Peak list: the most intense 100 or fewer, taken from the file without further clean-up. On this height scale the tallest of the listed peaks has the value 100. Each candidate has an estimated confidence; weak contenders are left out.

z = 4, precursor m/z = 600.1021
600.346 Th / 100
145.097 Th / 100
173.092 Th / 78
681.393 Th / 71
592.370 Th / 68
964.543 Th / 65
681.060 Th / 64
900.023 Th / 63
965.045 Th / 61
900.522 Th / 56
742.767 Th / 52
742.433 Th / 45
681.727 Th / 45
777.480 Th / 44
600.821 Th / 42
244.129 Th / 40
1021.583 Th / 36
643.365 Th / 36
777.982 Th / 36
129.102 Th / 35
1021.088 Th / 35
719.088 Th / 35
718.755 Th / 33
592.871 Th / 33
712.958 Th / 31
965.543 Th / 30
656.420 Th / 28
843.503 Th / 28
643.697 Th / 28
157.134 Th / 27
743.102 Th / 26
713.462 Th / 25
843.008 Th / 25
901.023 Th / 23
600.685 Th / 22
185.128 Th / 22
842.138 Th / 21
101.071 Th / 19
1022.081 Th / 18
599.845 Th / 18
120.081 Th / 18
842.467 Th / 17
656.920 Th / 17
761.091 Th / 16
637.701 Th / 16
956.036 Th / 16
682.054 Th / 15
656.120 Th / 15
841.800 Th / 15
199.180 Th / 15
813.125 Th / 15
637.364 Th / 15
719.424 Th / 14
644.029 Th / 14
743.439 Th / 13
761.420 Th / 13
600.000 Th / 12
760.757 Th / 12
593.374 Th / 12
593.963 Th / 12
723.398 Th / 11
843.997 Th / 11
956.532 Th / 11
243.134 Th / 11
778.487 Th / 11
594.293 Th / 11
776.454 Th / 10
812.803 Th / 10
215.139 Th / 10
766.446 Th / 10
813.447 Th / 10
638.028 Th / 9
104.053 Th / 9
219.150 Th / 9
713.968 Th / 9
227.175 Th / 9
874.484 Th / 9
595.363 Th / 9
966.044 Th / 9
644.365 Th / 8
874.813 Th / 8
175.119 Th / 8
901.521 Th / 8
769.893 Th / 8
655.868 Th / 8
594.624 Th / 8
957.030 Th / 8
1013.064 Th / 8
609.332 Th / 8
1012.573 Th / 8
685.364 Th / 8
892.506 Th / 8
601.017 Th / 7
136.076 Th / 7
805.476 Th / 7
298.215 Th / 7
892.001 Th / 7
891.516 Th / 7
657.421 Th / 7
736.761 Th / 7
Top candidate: TAALLENMELKPYRILVAVPR
ID confidence: good
PTMs: none
Molecular formula: C109H185N29O29S
Precursor error: +7.5 ppm
Cleavages seen: 11 of 20
From protein: Lipid A biosynthesis acyltransferase (Amuc_1541, B2ULH5)
Position in protein: 292-312
Protein's organism: Akkermansia muciniphila
Neutral mass: 2396.379 Da
Order not shown by the fragments: T1-A2, P12-P20
Annotation:
  104.05 imm M
  136.08 imm Y
  145.10 a2+
  157.13 int. AL-CO
  173.09 b2+
  175.12 y1+
  185.13 int. AL
  199.18 int. LL-CO
  215.14 int. LE-CO
  227.18 int. LL
  243.13 int. LE
  244.13 b3+
  298.22 int. ALL
  592.37 y10++
  592.87 y10++ isotope
  593.37 y10++ 2nd isotope
  643.37 y16+++
  643.70 y16+++ isotope
  644.03 y16+++ 2nd isotope
  644.37 y16+++ 3rd isotope
  656.42 y11++
  656.92 y11++ isotope
  657.42 y11++ 2nd isotope
  681.06 y17+++
  681.39 y17+++ isotope
  681.73 y17+++ 2nd isotope
  712.96 y12++
  713.46 y12++ isotope
  713.97 y12++ 2nd isotope
  718.76 y18+++
  719.09 y18+++ isotope
  719.42 y18+++ 2nd isotope
  742.43 y19+++
  742.77 y19+++ isotope
  743.10 y19+++ 2nd isotope
  743.44 y19+++ 3rd isotope
  777.48 y13++
  777.98 y13++ isotope
  778.49 y13++ 2nd isotope
  843.01 y14++
  843.50 y14++ isotope
  844.00 y14++ 2nd isotope
  891.52 y15-NH3++
  900.02 y15++
  900.52 y15++ isotope
  901.02 y15++ 2nd isotope
  901.52 y15++ 3rd isotope
  956.04 y16-NH3++
  956.53 y16-NH3++ isotope
  957.03 y16-NH3++ 2nd isotope
  964.54 y16++
  965.05 y16++ isotope
  965.54 y16++ 2nd isotope
  966.04 y16++ 3rd isotope
  1012.57 y17-NH3++
  1021.09 y17++
  1021.58 y17++ isotope
  1022.08 y17++ 2nd isotope

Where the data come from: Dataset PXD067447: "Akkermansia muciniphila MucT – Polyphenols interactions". Material from Akkermansia muciniphila ATCC BAA-835 was analysed. Sample details: strain: MucT (ATCC BAA-835); material: cells; medium: basal medium; treatment: vehicle control; time: 21 h. The digest was prepared with trypsin. Recorded with HCD fragmentation (instrument: Orbitrap Exploris 480).